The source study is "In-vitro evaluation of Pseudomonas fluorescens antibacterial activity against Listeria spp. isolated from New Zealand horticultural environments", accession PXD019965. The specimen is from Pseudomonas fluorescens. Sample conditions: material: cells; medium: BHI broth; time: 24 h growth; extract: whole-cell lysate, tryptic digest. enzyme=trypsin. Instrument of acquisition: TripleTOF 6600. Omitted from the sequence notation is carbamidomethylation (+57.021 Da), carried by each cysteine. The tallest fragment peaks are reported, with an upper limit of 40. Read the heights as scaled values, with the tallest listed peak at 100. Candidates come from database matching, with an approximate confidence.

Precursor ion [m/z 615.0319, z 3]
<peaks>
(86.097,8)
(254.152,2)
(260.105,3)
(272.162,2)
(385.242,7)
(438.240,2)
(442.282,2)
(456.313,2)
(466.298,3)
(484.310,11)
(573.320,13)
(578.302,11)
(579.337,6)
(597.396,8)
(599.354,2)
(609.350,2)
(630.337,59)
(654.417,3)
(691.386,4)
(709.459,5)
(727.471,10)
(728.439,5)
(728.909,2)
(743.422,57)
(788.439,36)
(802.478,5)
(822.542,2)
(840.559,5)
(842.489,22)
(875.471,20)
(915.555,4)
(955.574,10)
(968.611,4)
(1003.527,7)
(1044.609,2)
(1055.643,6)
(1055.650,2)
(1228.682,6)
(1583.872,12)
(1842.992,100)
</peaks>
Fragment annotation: 86.097 = immonium L/I; 438.240 = y8^2; 578.302 = y5; 609.350 = prec-17^3; 691.386 = y6; 709.459 = b7-18; 727.471 = b7; 788.439 = y7; 822.542 = b8-18; 840.559 = b8; 875.471 = y8; 968.611 = b9; 1003.527 = y9; 1055.643 = b10; 1583.872 = y15-18
Match: KIISLATIQSPLGAQFR, high, 90%
Monoisotopic mass: 1842.0727 Da | Precursor error: +0.6 ppm | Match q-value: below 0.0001 | Source protein: Protein translocase subunit SecD (secD, A0A327N2P5) | Order taken from the database: K1-T7, G13-R17
Likely co-fragmented peptide: ASILVLGPMVAR, charge 2, m/z 613.87; its peaks: 272.162 = b3; 385.242 = b4; 484.310 = b5; 573.320 = y5; 597.396 = b6; 630.337 = y6; 654.417 = b7; 743.422 = y7; 842.489 = y8; 955.574 = y9